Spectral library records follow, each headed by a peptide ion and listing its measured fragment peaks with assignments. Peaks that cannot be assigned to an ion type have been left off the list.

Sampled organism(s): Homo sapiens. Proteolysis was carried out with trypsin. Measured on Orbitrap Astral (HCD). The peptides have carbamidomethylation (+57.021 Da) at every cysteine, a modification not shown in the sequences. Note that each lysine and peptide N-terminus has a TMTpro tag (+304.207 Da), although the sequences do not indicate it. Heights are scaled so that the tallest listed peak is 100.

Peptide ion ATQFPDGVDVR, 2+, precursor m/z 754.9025
175.119 25 y1
274.187 100 y2
305.212 15 intact tag
348.257 9 a1
545.302 22 y5
605.358 12 b3
752.432 19 b4
757.388 13 y7
Probability: 0.99

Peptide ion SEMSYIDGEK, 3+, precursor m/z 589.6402
136.075 100 Y immonium
229.118 16 internal ID
286.139 9 internal IDG
305.214 12 intact tag
392.248 8 b1
451.320 77 y1
521.289 32 b2
580.366 14 y2
637.382 10 y3
652.330 29 b3
721.351 33 b4-H2O
734.397 13 y4-H2O
739.361 60 b4
752.411 30 y4
874.430 12 a5
884.416 20 b5-H2O
902.427 15 b5
Probability: 0.99

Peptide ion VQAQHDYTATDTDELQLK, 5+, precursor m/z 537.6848
110.071 10 H immonium
199.071 5 internal TD-H2O
217.081 11 internal TD
226.164 5 y1(2+)
242.150 5 internal LQ
245.076 7 internal DE
305.213 9 intact tag
346.124 5 internal TDE
404.283 11 b1
434.751 5 b5(2+)
451.320 100 y1
492.263 36 b6(2+)
532.345 6 b2
564.403 53 y2
573.795 17 b7(2+)
603.379 7 b3
615.313 27 b8-H2O(2+)
624.318 19 b8(2+)
650.833 13 b9-H2O(2+)
659.836 16 b9(2+)
675.432 12 y3-NH3
692.466 6 y3
701.359 12 b10-H2O(2+)
710.360 5 b10(2+)
731.438 12 b4
767.879 5 b11(2+)
866.904 17 b13-H2O(2+)
875.909 7 b13(2+)
931.426 8 b14-H2O(2+)
940.430 7 b14(2+)
Probability: 0.99